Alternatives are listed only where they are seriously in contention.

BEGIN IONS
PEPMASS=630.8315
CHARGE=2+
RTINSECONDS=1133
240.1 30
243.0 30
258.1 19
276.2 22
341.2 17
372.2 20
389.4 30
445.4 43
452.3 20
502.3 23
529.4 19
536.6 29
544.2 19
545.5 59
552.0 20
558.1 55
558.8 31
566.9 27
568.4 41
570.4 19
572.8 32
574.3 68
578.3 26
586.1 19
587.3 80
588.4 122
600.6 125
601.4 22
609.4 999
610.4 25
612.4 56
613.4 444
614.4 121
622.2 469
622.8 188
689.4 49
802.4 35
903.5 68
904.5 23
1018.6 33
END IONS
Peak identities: y4 = 445.4, y5 = 574.3, y6 = 689.4, y7 = 802.4, y8 = 903.5, y9 = 1018.6, y10++ = 545.5, b2 = 243.0, b3-NH3 = 341.2, p-H2O++ = 622.2, y8 isotope = 904.5
Interpretation: K[+43.0058]ADTLDEARAK
Est. probability: 0.45
Lower-ranked matches: [+43.0058]-KADTLDEARAK (confidence 0.40); none of these (confidence 0.15)
From protein: Pyrimidine-nucleoside phosphorylase (pdp, P39142)
Measured neutral mass: 1259.648 Da

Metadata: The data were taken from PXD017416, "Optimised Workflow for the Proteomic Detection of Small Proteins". The sample derives from Bacillus subtilis subsp. subtilis str. 168. Experimental condition: strain: 168 trp+; material: cells; extract: Lys-C digest; method: LTQ Orbitrap Elite, CID. Method used for fragmentation: CID. MS2 resolution: low (0.5 m/z tolerance).